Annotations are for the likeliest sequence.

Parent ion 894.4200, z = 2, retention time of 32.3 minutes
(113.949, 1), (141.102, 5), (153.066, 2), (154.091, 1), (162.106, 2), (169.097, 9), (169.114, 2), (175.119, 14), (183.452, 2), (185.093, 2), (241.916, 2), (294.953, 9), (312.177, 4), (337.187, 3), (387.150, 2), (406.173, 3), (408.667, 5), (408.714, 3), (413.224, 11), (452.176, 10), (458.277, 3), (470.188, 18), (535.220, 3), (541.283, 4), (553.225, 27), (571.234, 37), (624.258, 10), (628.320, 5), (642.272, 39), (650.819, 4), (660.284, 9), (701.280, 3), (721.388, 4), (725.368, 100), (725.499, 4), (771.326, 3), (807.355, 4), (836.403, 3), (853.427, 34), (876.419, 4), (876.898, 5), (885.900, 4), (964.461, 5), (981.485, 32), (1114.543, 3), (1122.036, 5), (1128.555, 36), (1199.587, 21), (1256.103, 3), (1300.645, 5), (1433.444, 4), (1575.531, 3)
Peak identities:
ion	m/z
y1 +R	175.119
y2 +H	312.177
y3 +T	413.224
y4 +Q	541.283
y5 +S	628.320
y6 +P	725.368
y7 +Q	853.427
y8 +Q	981.485
y9 +F	1128.555
y10 +A	1199.587
y11 +T	1300.645
y11++	650.819
b4	387.150
b7 +TTA	660.284
b8 +F	807.355
y7-NH3	836.403
y8-NH3	964.461
b5-H2O	470.188
b6-H2O	571.234
b7-H2O	642.272
a2	185.093
precursor-NH3++	885.900
Assignment: [Gln->pyro-Glu]-QTSSTTAFQQPSQTHR - 99%
Chemical formula: C74H114N24O28 | Measured neutral mass: 1786.825 Da | Residues whose order the peaks leave open: Q1-S4

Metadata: Organism(s): Homo sapiens. Peptides were produced with trypsin as the protease. Fragmentation = HCD.